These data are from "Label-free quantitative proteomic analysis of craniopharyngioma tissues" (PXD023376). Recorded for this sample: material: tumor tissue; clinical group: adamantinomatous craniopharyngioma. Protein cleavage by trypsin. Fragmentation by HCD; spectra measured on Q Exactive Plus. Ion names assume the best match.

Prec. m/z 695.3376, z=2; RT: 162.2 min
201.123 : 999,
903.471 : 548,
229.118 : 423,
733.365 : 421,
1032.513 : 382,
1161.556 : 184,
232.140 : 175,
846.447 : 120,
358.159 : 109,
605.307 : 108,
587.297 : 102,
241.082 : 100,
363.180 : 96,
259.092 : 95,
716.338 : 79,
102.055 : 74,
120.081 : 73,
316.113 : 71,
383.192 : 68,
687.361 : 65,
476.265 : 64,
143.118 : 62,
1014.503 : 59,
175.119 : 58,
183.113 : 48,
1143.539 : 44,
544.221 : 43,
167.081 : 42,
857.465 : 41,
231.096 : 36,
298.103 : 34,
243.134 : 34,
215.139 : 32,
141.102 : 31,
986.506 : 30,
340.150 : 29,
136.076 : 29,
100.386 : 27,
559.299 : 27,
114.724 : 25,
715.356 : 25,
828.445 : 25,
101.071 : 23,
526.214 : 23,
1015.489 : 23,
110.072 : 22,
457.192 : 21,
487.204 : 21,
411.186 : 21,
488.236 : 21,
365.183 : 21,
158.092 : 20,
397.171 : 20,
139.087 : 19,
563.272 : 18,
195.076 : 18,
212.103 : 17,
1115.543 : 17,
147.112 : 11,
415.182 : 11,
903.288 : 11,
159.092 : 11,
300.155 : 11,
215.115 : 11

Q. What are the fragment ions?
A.
mz,ion
175.119,y1 +R
232.140,y2 +G
363.180,y3 +M
476.265,y4 +L
605.307,y5 +T[Formyl]
733.365,y6 +Q
846.447,y7 +I
903.471,y8 +G
1032.513,y9 +E
1161.556,y10 +E
229.118,b2 +DL
358.159,b3 +E
487.204,b4 +E
544.221,b5 +G
158.092,y1-17
215.115,y2-17
587.297,y5-18
715.356,y6-18
716.338,y6-17
828.445,y7-18
1014.503,y9-18
1015.489,y9-17
1143.539,y10-18
340.150,b3-18
526.214,b5-18
201.123,a2
215.139,int(LE-28)
231.096,int(EE-28)
241.082,int(EE-18)
243.134,int(LE)
259.092,int(EE)
298.103,int(EEG-18)
300.155,int(EGI)
316.113,int(EEG)
101.071,imm Q
102.055,imm E

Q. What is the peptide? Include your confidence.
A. DLEEGIQT[Formyl]LMGR
Probability: 0.90
Could also be: none close

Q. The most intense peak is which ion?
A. The signal at m/z 201.123 is annotated a2: the first 2 residues (DL), charge 1+, minus CO.

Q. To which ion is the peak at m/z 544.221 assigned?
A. mz=544.221; ion=b5; description=the first 5 residues (DLEEG), charge 1+

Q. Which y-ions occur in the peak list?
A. y1, y2, y3, y4, y5, y6, y7, y8, y9 and y10.